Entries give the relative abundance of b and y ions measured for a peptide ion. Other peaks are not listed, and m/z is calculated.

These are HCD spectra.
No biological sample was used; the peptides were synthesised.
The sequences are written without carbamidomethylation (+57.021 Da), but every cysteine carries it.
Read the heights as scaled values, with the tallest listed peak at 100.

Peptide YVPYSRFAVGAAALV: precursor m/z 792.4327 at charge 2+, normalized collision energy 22
(231.170;18) y2
(263.139;18) b2
(302.207;5) y3
(373.245;6) y4
(501.303;7) y6
(600.372;5) y7
(606.314;8) b11++
(641.833;35) b12++
(661.367;100) y13++
(677.351;74) b13++
(733.893;34) b14++
(766.388;1) b6
(913.457;1) b7
(984.494;6) b8
(1061.610;2) y11
(1083.562;13) b9
(1140.584;1) b10
(1211.621;7) b11
(1282.658;5) b12
(1321.726;16) y13
(1353.695;12) b13

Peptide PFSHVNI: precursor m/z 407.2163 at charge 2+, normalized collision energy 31
(132.102;18) y1
(235.113;21) b4++
(245.128;13) b2
(246.145;23) y2
(284.648;13) b5++
(332.160;13) b3
(341.669;37) b6++
(469.219;100) b4
(482.272;10) y4
(568.288;22) b5
(569.304;15) y5
(682.331;9) b6
(716.373;16) y6

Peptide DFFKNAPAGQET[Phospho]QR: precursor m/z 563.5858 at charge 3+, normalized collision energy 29
(175.119;24) y1
(263.103;32) b2
(303.178;26) y2
(362.177;6) b6++
(371.150;8) y5++
(399.661;6) y6++
(410.171;7) b3
(410.703;18) b7++
(446.222;9) b8++
(474.732;3) b9++
(483.706;19) y8++
(484.192;11) y3
(538.266;5) b4
(613.234;27) y4
(640.293;7) y11++
(652.309;12) b5
(713.827;26) y12++
(723.346;100) b6
(798.314;48) y6
(891.436;17) b8
(948.457;8) b9
(966.404;9) y8
(1151.484;5) y10

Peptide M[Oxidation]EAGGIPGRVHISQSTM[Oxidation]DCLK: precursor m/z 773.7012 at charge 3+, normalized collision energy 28
(277.085;32) b2
(348.122;26) b3
(561.280;16) b11++
(575.249;11) b6
(617.822;11) b12++
(872.927;100) y15++
(929.469;5) y16++
(957.980;11) y17++
(986.491;63) y18++
(1022.009;42) y19++
(1085.460;16) y9

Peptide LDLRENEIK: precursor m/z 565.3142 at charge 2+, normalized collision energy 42
(147.113;100) y1
(229.118;41) b2
(260.197;17) y2
(342.202;4) b3
(498.303;20) b4
(503.282;2) y4
(627.346;11) b5
(741.389;39) b6
(870.432;22) b7
(901.510;2) y7
(1016.537;2) y8

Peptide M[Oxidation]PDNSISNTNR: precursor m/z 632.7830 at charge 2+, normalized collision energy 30
(175.119;7) y1
(245.095;17) b2
(289.162;7) y2
(360.122;7) b3
(390.210;10) y3
(474.165;8) b4
(504.252;18) y4
(559.265;32) y10++
(561.197;7) b5
(591.284;100) y5
(674.281;3) b6
(704.369;37) y6
(791.401;35) y7
(905.444;43) y8
(1020.470;35) y9
(1117.523;24) y10

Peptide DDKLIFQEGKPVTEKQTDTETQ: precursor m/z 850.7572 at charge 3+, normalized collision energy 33
(147.076;100) y1
(231.061;5) b2
(248.124;95) y2
(359.156;39) b3
(377.167;2) y3
(472.240;89) b4
(478.214;2) y4
(585.324;31) b5
(732.393;7) b6
(800.914;1) b14++
(822.348;1) y7
(860.451;4) b7
(864.962;1) b15++
(928.991;1) b16++
(950.443;3) y8
(979.515;1) b17++
(983.474;4) y17++
(989.494;4) b8
(1037.029;1) b18++
(1040.016;2) y18++
(1046.515;2) b9
(1079.485;2) y9
(1087.552;2) b19++
(1096.558;1) y19++
(1152.074;2) b20++
(1174.610;4) b10
(1180.533;3) y10

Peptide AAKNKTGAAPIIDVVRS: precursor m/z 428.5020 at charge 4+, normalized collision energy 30
(106.050;7) y1
(143.081;9) b2
(230.648;2) y4++
(262.151;5) y2
(344.703;1) y6++
(361.219;36) y3
(371.714;3) b8++
(385.219;5) b4
(407.233;29) b9++
(455.759;43) b10++
(460.288;36) y4
(512.301;29) b11++
(513.314;7) b5
(568.843;1) b12++
(575.315;100) y5
(614.362;3) b6
(626.356;3) b13++
(671.383;8) b7
(688.399;14) y6
(742.421;3) b8
(813.458;8) b9
(1023.595;1) b11